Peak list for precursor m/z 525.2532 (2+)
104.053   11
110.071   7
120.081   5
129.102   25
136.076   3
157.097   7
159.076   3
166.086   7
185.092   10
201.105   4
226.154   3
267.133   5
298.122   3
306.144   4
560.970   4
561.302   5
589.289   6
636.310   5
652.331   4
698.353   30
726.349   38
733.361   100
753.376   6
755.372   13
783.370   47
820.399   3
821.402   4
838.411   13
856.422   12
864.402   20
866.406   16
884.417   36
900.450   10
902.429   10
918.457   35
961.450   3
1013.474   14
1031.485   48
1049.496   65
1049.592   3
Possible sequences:
1. MPRFGHGTF (0.99)
Molecular formula: C48H68N14O11S
Monoisotopic mass: 1048.4913 Da
Explained intensity: 56%
Cleavages seen: 6 of 8
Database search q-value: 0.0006
Order not fixed by the main ion series: R3-G5
Marked peaks:
104.053   11 "imm(M)"
110.071   7 "imm(H)"
120.081   5 "imm(F)"
129.102   25 "?"
136.076   3 "?"
157.097   7 "?"
159.076   3 "?"
166.086   7 "y1"
185.092   10 "?"
201.105   4 "a2"
226.154   3 "?"
267.133   5 "y2"
298.122   3 "?"
306.144   4 "y3-H2O"
560.970   4 "?"
561.302   5 "?"
589.289   6 "b5"
636.310   5 "?"
652.331   4 "int. PRFGHG"
698.353   30 "a6"
726.349   38 "b6"
733.361   100 "?"
753.376   6 "?"
755.372   13 "a7"
783.370   47 "b7"
820.399   3 "?"
821.402   4 "y7"
838.411   13 "?"
856.422   12 "a8"
864.402   20 "?"
866.406   16 "b8-H2O"
884.417   36 "b8"
900.450   10 "y8-H2O"
902.429   10 "?"
918.457   35 "y8"
961.450   3 "?"
1013.474   14 "?"
1031.485   48 "?"
1049.496   65 "prec"
1049.592   3 "?"

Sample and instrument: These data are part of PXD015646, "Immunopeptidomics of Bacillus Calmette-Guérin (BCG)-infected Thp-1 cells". Conditions of this sample: organism: Homo sapiens infected with Mycobacterium bovis BCG; strain: THP-1; material: macrophage-like cells (PMA-differentiated); treatment: infection with BCG-GFP; extract: HLA class I-bound peptides (W6/32 immunoprecipitation); fraction: pooled even HPLC fractions. Digestion enzyme: none used. Acquisition was done on Orbitrap Fusion Lumos.